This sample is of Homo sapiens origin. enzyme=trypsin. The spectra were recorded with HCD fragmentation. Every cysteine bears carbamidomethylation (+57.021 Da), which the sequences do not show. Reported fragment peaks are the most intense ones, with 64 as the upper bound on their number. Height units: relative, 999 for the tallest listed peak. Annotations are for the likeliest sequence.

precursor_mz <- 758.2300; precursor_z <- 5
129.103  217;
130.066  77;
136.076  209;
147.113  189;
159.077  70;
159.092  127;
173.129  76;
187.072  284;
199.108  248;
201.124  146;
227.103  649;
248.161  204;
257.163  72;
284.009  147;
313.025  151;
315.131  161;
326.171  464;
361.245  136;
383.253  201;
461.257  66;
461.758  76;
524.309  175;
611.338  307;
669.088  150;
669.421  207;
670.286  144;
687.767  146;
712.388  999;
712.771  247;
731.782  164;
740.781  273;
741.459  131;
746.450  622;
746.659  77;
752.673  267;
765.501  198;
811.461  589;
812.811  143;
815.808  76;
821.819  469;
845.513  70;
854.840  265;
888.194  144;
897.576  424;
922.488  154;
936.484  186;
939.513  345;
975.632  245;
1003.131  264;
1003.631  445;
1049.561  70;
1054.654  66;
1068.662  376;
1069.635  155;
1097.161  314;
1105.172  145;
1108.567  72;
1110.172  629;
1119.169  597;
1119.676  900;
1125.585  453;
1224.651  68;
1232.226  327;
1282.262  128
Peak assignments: 147.113 is y1 +K; 248.161 is y2 +T; 361.245 is y3 +L; 524.309 is y4 +Y; 611.338 is y5 +S; 712.388 is y6 +T; 811.461 is y7 +V; 939.513 is y8 +Q; 1125.585 is y10 +GE; 1224.651 is y11 +V; 201.124 is b2 +TV; 897.576 is b16^2+; 1003.131 is b18^2+ +PN; 669.088 is b18^3+; 1068.662 is b19^2+ +M; 712.771 is b19^3+; 1119.169 is b20^2+ +T; 746.450 is b20^3+; 1232.226 is b22^2+ +PE; 821.819 is b22^3+; 854.840 is b23^3+ +V; 129.103 is y1-18; 922.488 is y8-17; 461.257 is y8-18^2+; 1108.567 is y10-17; 1110.172 is b20-18^2+; 173.129 is a2; 159.077 is int GE-28; 187.072 is int GE; 199.108 is int TP; 227.103 is int PE; 315.131 is int GEQ; 326.171 is int PEV; 670.286 is int PNMTPE; 136.076 is imm. Y; 461.758 is y8-18^2+ M+1; 669.421 is b18^3+ M+1; 1003.631 is b18^2+ M+1; 1119.676 is b20^2+ M+1
Hits:
#1 TVIPRKVVGKFSIRLVPNMTPEVVGEQVTSYLTK with an M+1 precursor (0.65)
#2 TVIPRKVVGKFSIRLVPN(+0.98)MTPEVVGEQVTSYLTK (0.20)
Protein: Cytosolic non-specific dipeptidase (CNDP2, Q96KP4)
Location: 330-363
Species: Homo sapiens
Measured neutral mass: 3786.114 Da (M+1 peak)